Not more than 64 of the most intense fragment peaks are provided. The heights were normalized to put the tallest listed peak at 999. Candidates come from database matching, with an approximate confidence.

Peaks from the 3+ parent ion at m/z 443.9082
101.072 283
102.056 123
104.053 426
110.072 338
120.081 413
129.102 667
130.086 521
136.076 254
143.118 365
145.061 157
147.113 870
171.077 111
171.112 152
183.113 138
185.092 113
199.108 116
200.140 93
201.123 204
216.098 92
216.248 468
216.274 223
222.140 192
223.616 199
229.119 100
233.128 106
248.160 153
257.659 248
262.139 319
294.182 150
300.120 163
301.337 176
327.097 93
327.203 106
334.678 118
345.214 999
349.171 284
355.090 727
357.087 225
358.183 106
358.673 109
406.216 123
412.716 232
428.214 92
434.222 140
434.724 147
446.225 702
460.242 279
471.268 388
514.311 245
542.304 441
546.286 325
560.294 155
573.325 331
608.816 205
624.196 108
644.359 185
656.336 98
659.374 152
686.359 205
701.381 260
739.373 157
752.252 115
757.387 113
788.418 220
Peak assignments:
* 345.214 = y3
* 147.113 = y1
* 129.102 = y1-H2O
* 130.086 = y1-NH3
* 542.304 = b6
* 471.268 = b5
* 573.325 = y5
* 460.242 = y4
* 701.381 = y7
* 514.311 = a6
* 788.418 = y8
* 686.359 = b8
* 644.359 = y6
* 248.160 = y2
* 334.678 = b8-H2O++
* 327.203 = y3-H2O
* 358.183 = b4
* 216.098 = ASG internal
Proposed sequence: GRGSLASGALDPTK
Confidence: 0.99
PTMs: none
Chemical formula: C55H96N18O20
Monoisotopic mass: 1328.7048 Da
Precursor error: -1.5 ppm
Intensity explained: 38%
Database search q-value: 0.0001
Taxon: Mus musculus
Order taken from the database: G1-S4

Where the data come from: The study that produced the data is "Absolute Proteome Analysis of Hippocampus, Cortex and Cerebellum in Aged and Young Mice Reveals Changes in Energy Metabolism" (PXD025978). The sample comes from Mus musculus. Sample details: strain: C57BL/10J; extract: SDS lysate, MED FASP LysC and trypsin digest. The enzyme used for digestion was trypsin. Instrument and fragmentation method: Q Exactive HF, HCD.